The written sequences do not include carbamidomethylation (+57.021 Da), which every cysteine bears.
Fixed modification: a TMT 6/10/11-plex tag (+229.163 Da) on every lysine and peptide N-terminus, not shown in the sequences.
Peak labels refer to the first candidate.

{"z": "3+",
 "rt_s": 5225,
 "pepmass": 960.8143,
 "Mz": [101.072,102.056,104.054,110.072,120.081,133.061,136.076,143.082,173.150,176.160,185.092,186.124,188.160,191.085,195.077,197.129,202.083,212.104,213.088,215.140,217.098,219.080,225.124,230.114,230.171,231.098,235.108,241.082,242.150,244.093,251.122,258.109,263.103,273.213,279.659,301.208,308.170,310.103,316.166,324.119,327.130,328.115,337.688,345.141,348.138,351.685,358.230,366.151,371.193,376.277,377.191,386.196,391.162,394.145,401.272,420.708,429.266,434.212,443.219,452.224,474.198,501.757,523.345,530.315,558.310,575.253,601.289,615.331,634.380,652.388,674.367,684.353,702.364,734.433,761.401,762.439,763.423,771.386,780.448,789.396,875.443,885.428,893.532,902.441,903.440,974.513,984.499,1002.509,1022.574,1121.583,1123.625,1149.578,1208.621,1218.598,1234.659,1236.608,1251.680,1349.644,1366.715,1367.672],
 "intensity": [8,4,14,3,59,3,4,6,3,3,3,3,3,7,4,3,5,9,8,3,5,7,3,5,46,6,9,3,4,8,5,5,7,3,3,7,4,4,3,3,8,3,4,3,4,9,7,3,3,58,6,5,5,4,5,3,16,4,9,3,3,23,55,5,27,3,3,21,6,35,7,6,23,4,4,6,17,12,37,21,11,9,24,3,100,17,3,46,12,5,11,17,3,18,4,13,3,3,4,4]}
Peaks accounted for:
y1 +K	376.277
y2 +F	523.345
y3 +E	652.388
y4 +Q	780.448
y5 +I	893.532
y6 +Q(deam)	1022.574
y7 +T	1123.625
y8 +Q	1251.680
y9 +D	1366.715
b1 +A	301.208
b2 +G	358.230
b3 +A	429.266
b4 +E	558.310
b5 +G	615.331
b6 +S	702.364
b7 +S	789.396
b8 +N	903.440
b9 +V	1002.509
b10 +F	1149.578
b11 +S	1236.608
y3-H2O	634.380
y4-H2O	762.439
y4-NH3	763.423
y8-NH3	1234.659
b6-H2O	684.353
b7-H2O	771.386
b8-H2O	885.428
b9-H2O	984.499
b11-H2O	1218.598
b12-H2O	1349.644
a1	273.213
a3	401.272
a4	530.315
a6	674.367
a7	761.401
a8	875.443
a9	974.513
a10	1121.583
a11	1208.621
internal SM-CO	191.085
internal SN	202.083
internal QT-H2O	212.104
internal TQ(deam)-H2O	213.088
internal FS-H2O	217.098
internal SM	219.080
internal QT	230.114
internal TQ(deam)	231.098
internal FS	235.108
internal IQ	242.150
internal DQ	244.093
internal QE	258.109
internal FD	263.103
internal DQT-H2O	327.130
internal DQT	345.141
internal FSM-H2O	348.138
internal FSM	366.151
internal Q(deam)IQ	371.193
internal FDQ	391.162
internal MFD	394.145
immonium Q	101.072
immonium E	102.056
immonium M	104.054
immonium F	120.081
tag ion	230.171
Interpretation: AGAEGSSNVFSMFDQTQ(deam)IQEFK, 99%
PTMs: deamidation on Q17 | Formula: C121[13C]8H196N28[15N]2O42S | Mass error: +5.5 ppm | Backbone bonds with an ion: 20 of 21 | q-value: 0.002 | Taxon: Mus musculus | Residues the ladder does not order: M12-F13

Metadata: Species: Mus musculus. The sample: material: skeletal muscle. Enzyme used for proteolysis: trypsin. Acquired on Q Exactive HF.